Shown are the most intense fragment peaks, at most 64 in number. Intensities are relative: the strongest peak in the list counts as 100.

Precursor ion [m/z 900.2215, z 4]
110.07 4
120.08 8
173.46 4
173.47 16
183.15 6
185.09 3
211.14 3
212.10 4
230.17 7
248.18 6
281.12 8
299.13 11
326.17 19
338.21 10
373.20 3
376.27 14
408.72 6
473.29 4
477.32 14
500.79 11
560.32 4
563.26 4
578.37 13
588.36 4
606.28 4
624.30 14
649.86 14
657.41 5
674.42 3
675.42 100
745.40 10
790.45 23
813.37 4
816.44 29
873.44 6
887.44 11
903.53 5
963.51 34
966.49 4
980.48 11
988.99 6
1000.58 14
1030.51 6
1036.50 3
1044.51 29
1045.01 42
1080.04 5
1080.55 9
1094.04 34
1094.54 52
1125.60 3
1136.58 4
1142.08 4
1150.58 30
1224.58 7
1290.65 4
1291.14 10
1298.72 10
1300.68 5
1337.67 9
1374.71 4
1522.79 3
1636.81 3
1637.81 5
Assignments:
376.27: y1 +K(tmt)
477.32: y2 +T
578.37: y3 +T
675.42: y4 +P
338.21: y4²⁺
790.45: y5 +D
903.53: y6 +L
1000.58: y7 +P
500.79: y7²⁺
1298.72: y11
649.86: y11²⁺
473.29: b3 +(tmt)-AAT
560.32: b4 +S
745.40: b6 +GQ
816.44: b7 +A
963.51: b8 +F
1374.71: b12
1636.81: b14 +FD
887.44: b15²⁺ +H
980.48: b16²⁺ +W
1044.51: b17²⁺ +Q
1094.04: b18²⁺ +V
1150.58: b19²⁺ +L
657.41: y4-H2O
1142.08: b19-NH3²⁺
1290.65: b23-H2O²⁺
1291.14: b23-NH3²⁺
183.15: int(LP-CO)
185.09: int(SP)
211.14: int(LP)
212.10: int(PGG)
299.13: int(PGGS)
326.17: int(PLD)
110.07: immonium H
120.08: immonium F
230.17: tag ion
1045.01: b17²⁺ iso1
1094.54: b18²⁺ iso1
1637.81: b14 iso1
Top candidate: (tmt)-AATSGQAFPQSVFDHWQVLPGGSPLDPTTK(tmt), very strong, 99%
Formula: C158[13C]8H251N39[15N]2O48
Intensity explained: 81%
Bonds covered: 19 of 29
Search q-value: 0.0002
Neutral mass: 3596.857 Da
Stretches of unproven order: A1-T3, G5-Q6, P9-V12, F13-D14, P20-S23

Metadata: Source organism: Thermochaetoides thermophila. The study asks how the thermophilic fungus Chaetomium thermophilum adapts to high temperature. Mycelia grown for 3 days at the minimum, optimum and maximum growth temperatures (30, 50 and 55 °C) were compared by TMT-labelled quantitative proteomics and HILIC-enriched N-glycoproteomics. The sample: strain: CGMCC 3.17990; material: mycelium; medium: CCM medium; time: 3 days growth; temperature: 30, 50 and 55 °C mixed in one TMT set; fraction: 15. Cleaved with trypsin. Run on Q Exactive Plus, fragmented with HCD.